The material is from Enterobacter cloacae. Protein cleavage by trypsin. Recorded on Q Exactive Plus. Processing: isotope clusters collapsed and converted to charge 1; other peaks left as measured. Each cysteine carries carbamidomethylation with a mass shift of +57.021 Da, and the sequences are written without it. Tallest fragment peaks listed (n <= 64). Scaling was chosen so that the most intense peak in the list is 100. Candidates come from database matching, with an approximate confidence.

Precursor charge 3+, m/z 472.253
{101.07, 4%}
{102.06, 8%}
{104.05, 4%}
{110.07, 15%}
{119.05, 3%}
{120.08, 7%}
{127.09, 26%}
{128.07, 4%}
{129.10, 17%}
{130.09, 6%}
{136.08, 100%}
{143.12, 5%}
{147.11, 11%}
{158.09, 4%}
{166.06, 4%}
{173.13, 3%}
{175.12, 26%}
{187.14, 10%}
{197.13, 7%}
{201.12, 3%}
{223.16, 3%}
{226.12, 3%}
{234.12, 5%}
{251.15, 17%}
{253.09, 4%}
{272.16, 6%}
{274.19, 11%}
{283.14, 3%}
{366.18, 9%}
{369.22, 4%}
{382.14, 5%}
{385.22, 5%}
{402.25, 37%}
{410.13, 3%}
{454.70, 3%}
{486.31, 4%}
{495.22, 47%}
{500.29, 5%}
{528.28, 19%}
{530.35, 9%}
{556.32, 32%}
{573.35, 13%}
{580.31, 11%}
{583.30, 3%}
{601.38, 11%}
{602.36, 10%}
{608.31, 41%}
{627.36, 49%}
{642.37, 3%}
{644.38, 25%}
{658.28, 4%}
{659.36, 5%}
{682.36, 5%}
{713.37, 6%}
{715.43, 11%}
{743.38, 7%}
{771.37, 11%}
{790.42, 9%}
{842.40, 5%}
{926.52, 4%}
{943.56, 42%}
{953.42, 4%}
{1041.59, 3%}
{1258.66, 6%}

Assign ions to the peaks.
175.12 is y1, 274.19 is y2, 402.25 is y3, 573.35 is y4, 644.38 is y5, 251.15 is b2, 366.18 is b3, 495.22 is b4, 608.31 is b5, 771.37 is b6, 842.40 is b7, 158.09 is y1-NH3, 385.22 is y3-NH3, 556.32 is y4-NH3, 627.36 is y5-NH3, 790.42 is y6-NH3, 223.16 is a2, 580.31 is a5, 743.38 is a6, 253.09 is HD internal, 382.14 is HDE internal, 101.07 is immonium Q, 102.06 is immonium E, 110.07 is immonium H, 136.08 is immonium Y

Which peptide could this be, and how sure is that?
LHDEIYAK[Carbamyl]QVR
Confidence: 90%
Could also be: none close

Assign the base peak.
The ion at m/z 136.08 is immonium Y, corresponding to the immonium ion of tyrosine.

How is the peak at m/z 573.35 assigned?
The m/z 573.35 peak is y4, meaning the last 4 residues (KQVR), charge 1+.